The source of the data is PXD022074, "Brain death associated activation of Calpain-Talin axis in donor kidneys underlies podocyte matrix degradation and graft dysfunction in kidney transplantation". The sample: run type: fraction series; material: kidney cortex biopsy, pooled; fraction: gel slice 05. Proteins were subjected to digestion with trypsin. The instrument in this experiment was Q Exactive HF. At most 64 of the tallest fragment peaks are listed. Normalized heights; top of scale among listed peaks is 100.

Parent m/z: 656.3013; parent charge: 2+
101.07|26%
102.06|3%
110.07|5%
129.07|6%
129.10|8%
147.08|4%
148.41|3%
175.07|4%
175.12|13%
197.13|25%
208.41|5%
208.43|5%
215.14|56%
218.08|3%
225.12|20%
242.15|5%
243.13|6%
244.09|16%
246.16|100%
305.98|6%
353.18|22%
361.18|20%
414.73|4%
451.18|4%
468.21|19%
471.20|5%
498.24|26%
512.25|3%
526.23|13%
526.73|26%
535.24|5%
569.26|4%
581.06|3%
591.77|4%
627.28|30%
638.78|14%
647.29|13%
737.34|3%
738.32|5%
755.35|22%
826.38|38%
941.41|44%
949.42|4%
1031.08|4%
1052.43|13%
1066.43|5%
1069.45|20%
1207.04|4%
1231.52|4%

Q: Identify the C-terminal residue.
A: R, arginine.

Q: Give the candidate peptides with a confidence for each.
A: ELQDAQEHDAR
Conf.: 99%

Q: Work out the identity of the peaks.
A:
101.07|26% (immonium Q)
102.06|3% (a1)
110.07|5% (immonium H)
129.07|6% (?)
129.10|8% (?)
147.08|4% (?)
148.41|3% (?)
175.07|4% (?)
175.12|13% (y1)
197.13|25% (?)
208.41|5% (?)
208.43|5% (?)
215.14|56% (a2)
218.08|3% (?)
225.12|20% (b2-H2O)
242.15|5% (int. LQ)
243.13|6% (b2)
244.09|16% (int. QD)
246.16|100% (y2)
305.98|6% (?)
353.18|22% (b3-H2O)
361.18|20% (y3)
414.73|4% (?)
451.18|4% (?)
468.21|19% (b4-H2O)
471.20|5% (y8²⁺)
498.24|26% (y4)
512.25|3% (?)
526.23|13% (y9-H2O²⁺)
526.73|26% (y9-NH3²⁺)
535.24|5% (y9²⁺)
569.26|4% (?)
581.06|3% (?)
591.77|4% (y10²⁺)
627.28|30% (y5)
638.78|14% (?)
647.29|13% (p-H2O²⁺)
737.34|3% (y6-H2O)
738.32|5% (y6-NH3)
755.35|22% (y6)
826.38|38% (y7)
941.41|44% (y8)
949.42|4% (?)
1031.08|4% (?)
1052.43|13% (y9-NH3)
1066.43|5% (b9)
1069.45|20% (y9)
1207.04|4% (?)
1231.52|4% (?)

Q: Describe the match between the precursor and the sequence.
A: Calculated m/z 656.2998 implies an error of +2.2 ppm.

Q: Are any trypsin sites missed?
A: There are none.

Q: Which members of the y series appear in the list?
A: y1, y2, y3, y4, y5, y6, y7, y8, y9 and y10.